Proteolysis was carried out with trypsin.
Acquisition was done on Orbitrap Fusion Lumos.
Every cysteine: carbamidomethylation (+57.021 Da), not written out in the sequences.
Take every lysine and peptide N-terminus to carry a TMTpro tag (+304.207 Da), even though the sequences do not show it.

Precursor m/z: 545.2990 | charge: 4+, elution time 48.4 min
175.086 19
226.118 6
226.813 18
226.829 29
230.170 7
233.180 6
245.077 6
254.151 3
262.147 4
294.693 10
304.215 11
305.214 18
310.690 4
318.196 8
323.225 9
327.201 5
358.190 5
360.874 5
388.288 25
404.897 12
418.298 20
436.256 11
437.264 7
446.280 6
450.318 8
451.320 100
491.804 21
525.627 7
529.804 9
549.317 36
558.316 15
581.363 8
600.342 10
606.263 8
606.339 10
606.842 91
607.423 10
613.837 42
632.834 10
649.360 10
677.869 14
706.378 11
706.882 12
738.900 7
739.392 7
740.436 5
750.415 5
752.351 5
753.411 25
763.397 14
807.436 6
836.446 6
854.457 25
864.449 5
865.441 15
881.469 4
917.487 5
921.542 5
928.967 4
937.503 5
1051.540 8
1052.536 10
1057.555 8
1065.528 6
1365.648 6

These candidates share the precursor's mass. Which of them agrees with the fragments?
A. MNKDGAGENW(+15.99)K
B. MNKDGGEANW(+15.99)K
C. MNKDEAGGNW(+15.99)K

Choice C (MNKDEAGGNW(+15.99)K). Compare the matched b and y ions: 8 for A, 9 for B and 12 for C.

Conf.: 0.90
Matched peaks:
* 451.32 = y1+
* 327.20 = y2++
* 881.47 = y5+
* 436.26 = b1+
* 491.80 = b3++
* 549.32 = b4++
* 613.84 = b5++
* 649.36 = b6++
* 677.87 = b7++
* 706.38 = b8++
* 763.40 = b9++
* 864.45 = b10++
* 750.42 = y3-NH3+
* 807.44 = y4-NH3+
* 305.21 = cleaved tag
* 706.88 = b8++ M+1